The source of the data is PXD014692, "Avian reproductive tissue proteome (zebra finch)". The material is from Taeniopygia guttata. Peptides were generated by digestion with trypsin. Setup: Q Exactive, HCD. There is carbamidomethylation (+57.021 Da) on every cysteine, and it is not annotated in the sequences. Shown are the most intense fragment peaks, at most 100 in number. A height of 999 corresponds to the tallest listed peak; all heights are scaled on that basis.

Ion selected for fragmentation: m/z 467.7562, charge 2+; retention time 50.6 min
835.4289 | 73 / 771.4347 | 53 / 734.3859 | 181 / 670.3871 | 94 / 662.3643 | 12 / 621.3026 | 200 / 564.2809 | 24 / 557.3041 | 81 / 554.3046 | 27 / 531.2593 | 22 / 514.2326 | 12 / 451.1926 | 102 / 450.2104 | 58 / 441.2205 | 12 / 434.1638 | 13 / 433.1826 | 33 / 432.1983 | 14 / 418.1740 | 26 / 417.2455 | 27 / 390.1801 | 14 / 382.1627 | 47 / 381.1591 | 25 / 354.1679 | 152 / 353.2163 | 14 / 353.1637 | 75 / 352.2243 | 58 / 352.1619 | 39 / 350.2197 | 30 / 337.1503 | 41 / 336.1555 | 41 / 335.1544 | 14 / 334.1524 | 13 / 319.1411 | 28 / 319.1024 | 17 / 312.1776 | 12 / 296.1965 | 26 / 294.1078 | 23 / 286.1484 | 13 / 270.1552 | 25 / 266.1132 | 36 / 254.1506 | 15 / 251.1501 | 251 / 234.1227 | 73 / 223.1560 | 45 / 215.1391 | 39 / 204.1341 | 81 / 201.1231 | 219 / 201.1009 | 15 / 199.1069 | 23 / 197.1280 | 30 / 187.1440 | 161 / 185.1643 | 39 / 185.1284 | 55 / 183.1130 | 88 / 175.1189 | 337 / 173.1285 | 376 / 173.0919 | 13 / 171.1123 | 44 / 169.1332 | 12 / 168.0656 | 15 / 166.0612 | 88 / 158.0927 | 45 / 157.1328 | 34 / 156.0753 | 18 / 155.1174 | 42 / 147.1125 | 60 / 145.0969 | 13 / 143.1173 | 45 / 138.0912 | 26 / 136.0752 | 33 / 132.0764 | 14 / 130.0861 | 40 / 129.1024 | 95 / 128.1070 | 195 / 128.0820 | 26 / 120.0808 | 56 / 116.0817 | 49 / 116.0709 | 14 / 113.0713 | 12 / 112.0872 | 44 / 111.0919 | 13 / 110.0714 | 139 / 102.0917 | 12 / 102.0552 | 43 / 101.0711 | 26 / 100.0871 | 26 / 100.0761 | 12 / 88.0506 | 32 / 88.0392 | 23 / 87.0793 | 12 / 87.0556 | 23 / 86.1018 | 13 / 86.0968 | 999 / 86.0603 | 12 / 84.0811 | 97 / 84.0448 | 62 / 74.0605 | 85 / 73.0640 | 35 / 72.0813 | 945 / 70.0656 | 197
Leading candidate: VTLGM(ox)NVGK
Certainty: 0.99
Also possible: none in contention
Explained intensity: 56%
Backbone bonds with an ion: 7 of 8
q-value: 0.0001
Species: Taeniopygia guttata
Assigned peaks: y1 (147.11); y2 (204.13); y4 (417.25); y5 (564.28); y6 (621.30); y7 (734.39); y8 (835.43); b2 (201.12); y1-18 (129.10); y1-17 (130.09); y6-64 (557.30); y7-64 (670.39); y8-64 (771.43); b2-18 (183.11); b3-18 (296.20); b4-18 (353.22); a2 (173.13); internal-LG-28 (143.12); internal-LG (171.11); internal-TL-28 (187.14); internal-TL-18 (197.13); internal-TL (215.14); internal-GM(ox)NV (418.17); immonium V (72.08); immonium T (74.06); immonium K-17 (84.08); immonium L/I (86.10); immonium N (87.06)